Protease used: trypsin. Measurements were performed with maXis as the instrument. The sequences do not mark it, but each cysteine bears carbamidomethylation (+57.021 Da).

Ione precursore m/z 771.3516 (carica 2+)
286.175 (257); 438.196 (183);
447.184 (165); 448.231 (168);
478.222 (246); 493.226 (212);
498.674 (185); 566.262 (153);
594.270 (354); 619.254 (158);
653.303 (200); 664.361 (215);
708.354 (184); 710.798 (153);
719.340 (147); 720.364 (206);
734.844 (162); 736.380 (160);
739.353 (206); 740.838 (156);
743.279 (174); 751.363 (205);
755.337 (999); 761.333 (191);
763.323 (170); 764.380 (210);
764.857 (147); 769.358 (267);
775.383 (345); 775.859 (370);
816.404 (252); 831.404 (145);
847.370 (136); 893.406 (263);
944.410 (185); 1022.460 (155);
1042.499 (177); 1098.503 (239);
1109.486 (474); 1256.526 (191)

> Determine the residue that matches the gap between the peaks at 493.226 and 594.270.
Subtraction gives 101.044, which matches the residue mass of threonine (T) (101.048).

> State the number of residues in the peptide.
15 residues long.

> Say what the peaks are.
493.23 (y5), 594.27 (y6 +T), 764.38 (y8 +AV), 893.41 (y9 +E), 1022.46 (y10 +E), 1109.49 (y11 +S), 1256.53 (y12 +M[Oxidation]), 286.18 (b3 +TAI), 1042.50 (b11-CH4SO), 739.35 (p-CH4SO^2)

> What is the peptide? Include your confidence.
TAIM[Oxidation]SEEAVTGSSDK
Conf.: 99%

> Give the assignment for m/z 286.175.
m/z 286.175: b3, the first 3 residues (TAI), charge 1+.

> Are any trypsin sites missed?
None were missed.